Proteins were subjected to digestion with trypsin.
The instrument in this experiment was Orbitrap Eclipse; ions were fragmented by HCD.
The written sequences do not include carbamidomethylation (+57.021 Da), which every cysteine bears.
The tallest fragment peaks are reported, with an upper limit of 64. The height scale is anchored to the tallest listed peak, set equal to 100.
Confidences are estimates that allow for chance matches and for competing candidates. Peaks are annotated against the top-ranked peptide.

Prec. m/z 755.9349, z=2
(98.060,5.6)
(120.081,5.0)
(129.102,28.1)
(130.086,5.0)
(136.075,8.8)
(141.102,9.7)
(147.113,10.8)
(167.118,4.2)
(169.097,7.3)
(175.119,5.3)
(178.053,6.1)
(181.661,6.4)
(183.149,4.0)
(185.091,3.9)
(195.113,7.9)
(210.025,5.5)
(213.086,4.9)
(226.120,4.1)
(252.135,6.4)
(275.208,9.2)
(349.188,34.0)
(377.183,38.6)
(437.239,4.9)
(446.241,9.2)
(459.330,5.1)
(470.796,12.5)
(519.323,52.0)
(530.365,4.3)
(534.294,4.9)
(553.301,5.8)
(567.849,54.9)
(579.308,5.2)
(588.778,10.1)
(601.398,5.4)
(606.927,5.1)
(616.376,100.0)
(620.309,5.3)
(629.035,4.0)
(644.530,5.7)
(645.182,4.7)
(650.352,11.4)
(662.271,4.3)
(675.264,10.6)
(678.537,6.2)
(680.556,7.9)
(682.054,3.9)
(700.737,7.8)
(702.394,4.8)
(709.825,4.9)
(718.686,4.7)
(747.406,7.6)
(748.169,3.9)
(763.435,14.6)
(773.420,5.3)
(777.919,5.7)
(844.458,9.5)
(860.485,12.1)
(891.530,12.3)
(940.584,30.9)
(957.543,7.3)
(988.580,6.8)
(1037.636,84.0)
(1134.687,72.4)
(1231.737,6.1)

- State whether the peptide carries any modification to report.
  Yes, it is modified: cyclisation to pyroglutamate on the N-terminus.

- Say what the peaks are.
  y1-H2O (129.102) | y1-NH3 (130.086) | internal PA-CO (141.102) | y1 (147.113) | internal PP-CO (167.118) | internal PA (169.097) | internal PP (195.113) | a3 (252.135) | y2 (275.208) | a4 (349.188) | b4 (377.183) | internal PPLE (437.239) | y4 (459.330) | y9²⁺ (470.796) | y10²⁺ (519.323) | y5 (530.365) | internal PPPLE (534.294) | internal PLEAAA (553.301) | y11²⁺ (567.849) | y6 (601.398) | y12²⁺ (616.376) | y9 (940.584) | y10 (1037.636) | y11 (1134.687) | y12 (1231.737)

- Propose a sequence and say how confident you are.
  [Gln->pyro-Glu]-QPAPPPPLEAAALKK
Estimated probability: 99%

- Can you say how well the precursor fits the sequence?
  Computed m/z 755.9350, giving -0.2 ppm error.

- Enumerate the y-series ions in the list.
  y1, y2, y4, y5, y6, y9, y10, y11 and y12.

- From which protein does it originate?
  Kinectin (Ktn1, Q61595), residues 151 to 165.

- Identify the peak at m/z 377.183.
  mz=377.183; ion=b4; description=the first 4 residues (QPAP), charge 1+